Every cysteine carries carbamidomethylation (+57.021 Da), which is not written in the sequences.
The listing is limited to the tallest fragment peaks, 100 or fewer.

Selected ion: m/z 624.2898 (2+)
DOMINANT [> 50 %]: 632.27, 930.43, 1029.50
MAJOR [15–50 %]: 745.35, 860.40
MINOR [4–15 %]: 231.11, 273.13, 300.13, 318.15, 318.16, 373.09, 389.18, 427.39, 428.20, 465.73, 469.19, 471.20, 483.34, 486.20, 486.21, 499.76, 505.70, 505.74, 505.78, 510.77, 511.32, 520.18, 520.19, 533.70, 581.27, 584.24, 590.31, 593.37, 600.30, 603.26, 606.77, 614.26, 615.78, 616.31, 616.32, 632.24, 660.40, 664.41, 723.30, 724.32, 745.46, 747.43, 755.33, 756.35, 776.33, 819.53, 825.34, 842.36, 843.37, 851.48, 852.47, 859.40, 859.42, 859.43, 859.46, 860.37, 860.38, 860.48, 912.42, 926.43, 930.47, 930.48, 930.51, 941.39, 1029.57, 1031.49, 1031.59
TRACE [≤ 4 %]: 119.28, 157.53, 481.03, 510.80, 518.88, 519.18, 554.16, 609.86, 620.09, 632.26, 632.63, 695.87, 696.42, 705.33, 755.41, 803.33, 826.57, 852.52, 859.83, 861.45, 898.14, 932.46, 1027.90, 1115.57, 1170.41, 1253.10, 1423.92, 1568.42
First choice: SMVANLLY(ph)EK (99%)
Mods: phosphorylation on Y8 | Error: -1.5 ppm | Share of listed intensity explained: 41% | Protein match: Proteasome subunit beta type-3 (PSMB3, P49720) | Taxon: Homo sapiens
Peak identities:
300.13,b3-H2O
318.15,b3
389.18,b4
465.73,y7^2
486.20,b5-NH3
519.18,y3
614.26,y4-H2O
615.78,p-NH3^2
616.31,b6
632.27,y4
745.35,y5
842.36,y6-NH3
859.40,y6
912.42,y7-H2O
930.43,y7
1029.50,y8

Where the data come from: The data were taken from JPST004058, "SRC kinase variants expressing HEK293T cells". The sample derives from Homo sapiens. The sample: strain: HEK293T; material: cell lysate; extract: TiO2 phosphopeptide enrichment. Digestion enzyme: trypsin.